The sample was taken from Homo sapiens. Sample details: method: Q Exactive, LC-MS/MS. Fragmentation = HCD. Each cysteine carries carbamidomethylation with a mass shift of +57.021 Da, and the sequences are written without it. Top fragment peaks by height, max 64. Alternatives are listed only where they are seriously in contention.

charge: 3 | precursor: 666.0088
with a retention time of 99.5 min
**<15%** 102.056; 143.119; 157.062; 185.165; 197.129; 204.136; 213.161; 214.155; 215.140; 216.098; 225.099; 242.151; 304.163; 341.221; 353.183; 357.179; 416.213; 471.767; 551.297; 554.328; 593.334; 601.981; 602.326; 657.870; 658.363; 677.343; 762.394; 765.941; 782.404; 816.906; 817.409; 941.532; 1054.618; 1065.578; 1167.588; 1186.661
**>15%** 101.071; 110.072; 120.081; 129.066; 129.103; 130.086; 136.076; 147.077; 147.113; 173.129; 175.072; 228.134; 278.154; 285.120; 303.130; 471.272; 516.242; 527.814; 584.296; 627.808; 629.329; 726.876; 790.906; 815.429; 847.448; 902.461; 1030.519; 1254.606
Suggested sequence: SSQIGAVVSHQSSVIPDRE
Reliability: 0.99
Runners-up: none close
Elemental formula: C83H138N26O31 | Calculated mass: 1995.0021 Da | Precursor mass error: +1.2 ppm | Cleavages seen: 14 of 18 | From protein: Pyridoxine-5'-phosphate oxidase (PNPO, Q9NVS9) | Position in protein: 164-182 | Protein's organism: Homo sapiens | Measured neutral mass: 1995.005 Da | Order not shown by the fragments: S13-V14, P16-D17, R18-E19
Fragment matches: 101.071 imm Q; 102.056 imm E; 110.072 imm H; 129.066 int. GA; 147.077 a2; 157.062 b2-H2O; 175.072 b2; 185.165 int. VI-CO; 213.161 int. VI; 214.155 int. QI-CO; 216.098 int. SQ; 225.099 int. SH; 228.134 int. GAV; 242.151 int. QI; 285.120 b3-H2O; 303.130 b3; 304.163 y2; 341.221 int. IGAV; 416.213 b4; 516.242 y4; 584.296 y10^2; 627.808 y11^2; 629.329 y5; 677.343 y12^2; 726.876 y13^2; 762.394 y14^2; 790.906 y15^2; 815.429 y7; 847.448 y16^2; 902.461 y8; 1030.519 y9; 1167.588 y10; 1254.606 y11